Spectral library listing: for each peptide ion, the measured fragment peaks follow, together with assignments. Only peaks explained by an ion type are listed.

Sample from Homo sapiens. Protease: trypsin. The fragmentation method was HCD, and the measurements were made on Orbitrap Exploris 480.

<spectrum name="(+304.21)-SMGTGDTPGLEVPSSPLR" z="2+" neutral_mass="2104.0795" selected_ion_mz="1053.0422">
<masses>155.082 175.119 185.092 272.124 305.215 364.251 368.230 385.256 392.246 397.209 472.291 523.289 580.312 639.347 656.374 738.418 755.440 853.404 884.483 954.451 1108.526 1151.645 1252.688 1350.666 1424.745 1582.812 1930.958 1931.960</masses>
<heights>0.20 0.68 0.11 0.09 0.56 0.12 0.19 0.20 0.50 0.21 0.11 0.14 0.10 0.19 0.53 0.10 0.79 0.33 0.10 0.22 0.13 0.42 1.00 0.12 0.12 0.18 0.14 0.18</heights>
<ann>"int(PG)" "y1" "int(PS)" "int(PSS)" "cleaved tag" "a1" "y3-17" "y3" "b1" "int(PGLE)" "y4" "b2" "b3" "y6-17" "y6" "y7-17" "y7" "b6" "y8" "b7" "b9" "y11" "y12" "b11" "y14" "y16" "b17" "b17 13C"</ann>
</spectrum>
Certainty: 99%

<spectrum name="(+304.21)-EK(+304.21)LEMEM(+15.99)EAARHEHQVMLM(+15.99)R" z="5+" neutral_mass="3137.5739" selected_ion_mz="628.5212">
<masses>110.071 112.087 158.093 175.119 258.156 305.215 322.155 371.240 433.783 434.257 435.239 490.327 502.280 554.847 566.278 601.349 620.368 665.348 684.888 729.409 793.409 866.469 995.506</masses>
<heights>1.00 0.07 0.08 0.40 0.06 0.30 0.06 0.10 0.27 0.11 0.06 0.20 0.41 0.58 0.16 0.39 0.14 0.17 0.17 0.20 0.06 0.08 0.06</heights>
<ann>"immonium H" "immonium R-17" "y1-17" "y1" "y2-64" "cleaved tag" "y2" "y3-64" "b2^2+" "b1" "y3" "b3^2+" "y4-64" "b4^2+" "y4" "y5-64" "b5^2+" "y5" "b6^2+" "y6-64" "y6" "y7-64" "y8-64"</ann>
</spectrum>
Certainty: 95%

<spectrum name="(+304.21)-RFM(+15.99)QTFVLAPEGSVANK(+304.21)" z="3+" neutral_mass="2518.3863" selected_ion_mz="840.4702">
<masses>120.081 284.125 305.215 371.156 451.320 492.766 565.363 566.301 615.834 636.400 672.378 672.879 707.897 708.399 735.470 879.523 1067.596 1105.616 1166.669 1350.791</masses>
<heights>0.55 0.22 1.00 0.15 0.99 0.24 0.56 0.58 0.62 0.94 0.22 0.23 0.15 0.16 0.22 0.20 0.16 0.39 0.26 0.23</heights>
<ann>"immonium F" "int(PEG)" "cleaved tag" "int(PEGS)" "y1" "b5^2+" "y2" "b6^2+" "b7^2+" "y3" "b8^2+" "b8^2+ 13C" "b9^2+" "b9^2+ 13C" "y4" "y6" "b6-64" "y8" "b7-64" "b9-64"</ann>
</spectrum>
Certainty: 99%

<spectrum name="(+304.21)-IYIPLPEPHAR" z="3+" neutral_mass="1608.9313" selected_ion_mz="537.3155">
<masses>110.071 112.087 136.076 158.093 175.119 183.149 199.108 207.124 209.104 211.145 227.103 235.119 240.638 246.156 305.215 353.686 366.189 383.215 390.304 418.299 461.214 463.241 480.268 553.367 581.362 609.311 666.450 689.338 694.446 706.363 819.447 916.500</masses>
<heights>0.54 0.03 0.37 0.06 0.29 0.21 0.15 0.06 0.05 0.05 0.15 0.22 0.07 0.06 0.24 0.03 0.06 0.04 0.18 0.70 0.04 0.16 0.59 0.10 1.00 0.04 0.08 0.04 0.51 0.57 0.03 0.16</heights>
<ann>"immonium H" "immonium R-17" "immonium Y" "y1-17" "y1" "int(IP-28)" "int(PE-28)" "int(PH-28)" "int(HA)" "int(IP)" "int(PE)" "int(PH)" "y4^2+" "y2" "cleaved tag" "y6^2+" "y3-17" "y3" "a1" "b1" "int(PEPH)" "y4-17" "y4" "a2" "b2" "y5" "a3" "y6-17" "b3" "y6" "y7" "y8"</ann>
</spectrum>
Certainty: 99%